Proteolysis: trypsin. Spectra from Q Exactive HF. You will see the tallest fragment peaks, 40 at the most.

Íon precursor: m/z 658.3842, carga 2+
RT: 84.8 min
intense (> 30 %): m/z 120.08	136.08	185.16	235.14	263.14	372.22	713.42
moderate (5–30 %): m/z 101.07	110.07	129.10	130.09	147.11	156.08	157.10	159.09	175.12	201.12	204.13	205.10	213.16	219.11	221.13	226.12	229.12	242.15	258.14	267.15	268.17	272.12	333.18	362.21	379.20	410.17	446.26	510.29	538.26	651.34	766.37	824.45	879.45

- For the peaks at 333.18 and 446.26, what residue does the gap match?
  The interval measures 113.08 and matches leucine or isoleucine (L/I), residue mass 113.08.

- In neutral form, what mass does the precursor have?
  Subtract 1.00728 from the m/z and multiply the result by 2: 1314.754 Da.

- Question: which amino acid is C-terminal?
  Lysine [K].

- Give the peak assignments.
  {"101.07": "immonium Q", "129.10": "y_1-H2O", "130.09": "y_1-NH3", "136.08": "immonium Y", "147.11": "y_1", "204.13": "y_2", "235.14": "a_2", "263.14": "b_2", "268.17": "int(PGI)", "333.18": "y_3", "362.21": "b_3", "446.26": "y_4", "510.29": "int(PGILE)", "713.42": "y_7", "824.45": "y_8-NH3"}

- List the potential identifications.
  YVVIQPGILEGK (99%)

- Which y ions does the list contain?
  y1, y2, y3, y4 and y7.

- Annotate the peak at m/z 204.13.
  Peak m/z 204.13 -> y_2: the last 2 residues (GK), charge 1+.

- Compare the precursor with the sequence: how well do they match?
  The m/z calculates to 658.3846, so the error is -0.7 ppm.

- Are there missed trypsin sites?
  Zero.